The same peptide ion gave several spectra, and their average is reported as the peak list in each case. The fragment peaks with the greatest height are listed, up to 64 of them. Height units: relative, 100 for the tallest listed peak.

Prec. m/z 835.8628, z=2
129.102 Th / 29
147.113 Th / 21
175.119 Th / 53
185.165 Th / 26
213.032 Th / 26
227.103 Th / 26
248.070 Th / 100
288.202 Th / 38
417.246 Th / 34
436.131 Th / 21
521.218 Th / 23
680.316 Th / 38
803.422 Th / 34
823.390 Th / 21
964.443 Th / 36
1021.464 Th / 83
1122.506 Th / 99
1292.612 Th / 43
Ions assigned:
y1+ 175.119
b2+ 248.070
y2+ 288.202
y3+ 417.246
b4+ 436.131
y7+ 803.422
y8+ 964.443
y9+ 1021.464
y10+ 1122.506
y12+ 1292.612
Likeliest peptide: SC(+57.02)MGLTGC(+58.01)GTIDELR
Confidence in the match: firm
Modifications: carbamidomethylation on C2 and carboxymethylation on C8
Chemical formula: C65H111N19O26S3
Calculated monoisotopic mass: 1669.7110 Da
Protein: Inosine-5'-monophosphate dehydrogenase (guaB, P0ADG7)
Organism: Escherichia coli
Order not fixed by the main ion series: S1-C2, G9-D12

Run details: The sample under study is from Escherichia coli. Fragmentation was done with HCD.